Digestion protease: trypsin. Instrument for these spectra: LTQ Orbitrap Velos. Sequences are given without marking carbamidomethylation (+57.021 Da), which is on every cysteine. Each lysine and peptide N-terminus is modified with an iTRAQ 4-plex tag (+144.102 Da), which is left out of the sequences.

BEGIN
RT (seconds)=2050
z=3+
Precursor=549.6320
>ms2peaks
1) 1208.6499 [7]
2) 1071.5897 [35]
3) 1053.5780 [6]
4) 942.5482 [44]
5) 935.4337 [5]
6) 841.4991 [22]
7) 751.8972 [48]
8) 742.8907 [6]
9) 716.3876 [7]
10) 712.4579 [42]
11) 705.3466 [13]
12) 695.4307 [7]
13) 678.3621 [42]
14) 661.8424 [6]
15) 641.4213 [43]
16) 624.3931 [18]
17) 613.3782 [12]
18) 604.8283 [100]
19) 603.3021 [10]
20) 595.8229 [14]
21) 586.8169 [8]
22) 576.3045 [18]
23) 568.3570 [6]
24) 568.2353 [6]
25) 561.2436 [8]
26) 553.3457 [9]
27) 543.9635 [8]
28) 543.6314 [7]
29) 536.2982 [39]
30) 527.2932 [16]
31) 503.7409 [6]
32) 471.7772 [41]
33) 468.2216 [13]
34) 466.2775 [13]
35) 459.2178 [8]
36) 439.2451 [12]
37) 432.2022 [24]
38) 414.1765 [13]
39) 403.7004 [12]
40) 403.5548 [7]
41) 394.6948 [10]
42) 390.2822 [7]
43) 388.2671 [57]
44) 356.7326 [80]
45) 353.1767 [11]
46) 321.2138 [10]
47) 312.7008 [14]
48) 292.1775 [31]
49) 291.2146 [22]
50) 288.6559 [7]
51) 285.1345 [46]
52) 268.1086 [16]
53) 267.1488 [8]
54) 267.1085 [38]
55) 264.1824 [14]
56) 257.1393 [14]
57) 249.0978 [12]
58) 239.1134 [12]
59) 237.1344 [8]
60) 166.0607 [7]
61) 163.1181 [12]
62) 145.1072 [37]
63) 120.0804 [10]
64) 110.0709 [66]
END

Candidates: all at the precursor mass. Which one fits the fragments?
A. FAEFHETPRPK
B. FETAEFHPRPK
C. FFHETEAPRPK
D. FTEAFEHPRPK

The answer is FFHETEAPRPK, option C. Series b and y, matched ions: 7 for A, 7 for B, 24 for C and 7 for D.

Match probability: 99%
Interpreted peaks: y1 at 291.2146, y2 at 388.2671, y4 at 641.4213, y4^2 at 321.2138, y5 at 712.4579, y5^2 at 356.7326, y6 at 841.4991, y7 at 942.5482, y7^2 at 471.7772, y8 at 1071.5897, y8^2 at 536.2982, y9 at 1208.6499, y9^2 at 604.8283, y9^3 at 403.5548, y10^2 at 678.3621, b1 at 292.1775, b2 at 439.2451, b3 at 576.3045, b3^2 at 288.6559, b4 at 705.3466, b4^2 at 353.1767, b5^2 at 403.7004, b6 at 935.4337, b6^2 at 468.2216, b7^2 at 503.7409, y4-NH3 at 624.3931, y4-NH3^2 at 312.7008, y5-NH3 at 695.4307, y8-H2O at 1053.5780, y8-H2O^2 at 527.2932, y9-H2O^2 at 595.8229, b5-H2O^2 at 394.6948, b6-H2O^2 at 459.2178, a1 at 264.1824, p-H2O^3 at 543.6314, p-NH3^3 at 543.9635, internal-HE-CO at 239.1134, internal-HE-H2O at 249.0978, internal-FH-CO at 257.1393, internal-HE at 267.1085, internal-FH at 285.1345, internal-FHE at 414.1765, H immonium at 110.0709, F immonium at 120.0804, tag ion at 145.1072, internal-HE+i at 268.1086